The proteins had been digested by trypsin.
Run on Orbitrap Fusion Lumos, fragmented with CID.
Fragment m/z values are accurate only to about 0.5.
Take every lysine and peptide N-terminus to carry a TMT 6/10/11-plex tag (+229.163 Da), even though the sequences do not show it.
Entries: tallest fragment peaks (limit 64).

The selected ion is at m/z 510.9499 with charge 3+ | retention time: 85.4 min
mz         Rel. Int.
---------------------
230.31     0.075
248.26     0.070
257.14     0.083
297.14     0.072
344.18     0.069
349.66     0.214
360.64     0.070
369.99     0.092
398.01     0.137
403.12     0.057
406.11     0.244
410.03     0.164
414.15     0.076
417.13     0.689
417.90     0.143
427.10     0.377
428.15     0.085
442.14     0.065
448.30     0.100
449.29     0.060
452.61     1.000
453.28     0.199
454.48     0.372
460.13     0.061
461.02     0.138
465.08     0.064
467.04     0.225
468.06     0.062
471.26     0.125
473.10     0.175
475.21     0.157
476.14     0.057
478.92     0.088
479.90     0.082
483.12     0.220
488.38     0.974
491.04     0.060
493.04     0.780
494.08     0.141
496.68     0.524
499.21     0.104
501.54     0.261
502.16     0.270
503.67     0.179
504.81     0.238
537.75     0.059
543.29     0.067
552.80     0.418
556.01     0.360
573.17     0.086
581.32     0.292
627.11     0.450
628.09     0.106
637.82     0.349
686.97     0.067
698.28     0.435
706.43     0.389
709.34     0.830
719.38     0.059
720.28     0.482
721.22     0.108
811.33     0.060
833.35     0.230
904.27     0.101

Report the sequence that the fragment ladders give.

The precursor ion (m/z 510.9499, charge 3+) has a neutral mass of 1529.828 Da.

y ions: C-terminus first, starting mass water plus a proton (19.018):
y2 257.14: +238.12 = a gap (could be H + T, in either order)
y3 369.99: +112.85 = L/I
y4 427.10: +57.11 = G
y5 556.01: +128.91 = E
y6 627.11: +71.10 = A
y7 698.28: +71.17 = A
y8 811.33: +113.05 = L/I
Whole peptide (MH+) minus the last y ion: 719.51 = a gap that this step does not resolve

The b-ion series, read from the N-terminus, with a start of 1.007 (one proton):
b2 460.13: +459.12 = a gap (could be D + D, or E + T, or M + V, after taking off the terminal +229.16, in either order)
b3 573.17: +113.04 = L/I
b4 720.28: +147.11 = F
b5 833.35: +113.07 = L/I
b6 904.27: +70.92 = A

So far the sequence reads [459.12 Da]LFLAAEGL[238.12 Da], with masses in place of the unread parts. Leu and Ile weigh the same, so both are written L.

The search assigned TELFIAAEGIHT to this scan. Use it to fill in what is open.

(tmt)-TE accounts for the 459.12 gap (calc. 459.253).
HT accounts for the 238.12 gap (calc. 238.107).
Calculated mass 1529.829 Da; observed 1529.828 Da.

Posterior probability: 99%
Labelled peaks: y2+ (257.14), y7++ (349.66), y3+ (369.99), y8++ (406.11), y4+ (427.10), y4+ isotope (428.15), b2-H2O+ (442.14), b6++ (452.61), b2+ (460.13), b7++ (488.38), precursor-H2O+++ (504.81), b8++ (552.80), y5+ (556.01), b3+ (573.17), b9++ (581.32), y6+ (627.11), y6+ isotope (628.09), b10++ (637.82), y7+ (698.28), b11++ (706.43), b4+ (720.28), b4+ isotope (721.22), y8+ (811.33), b5+ (833.35), b6+ (904.27)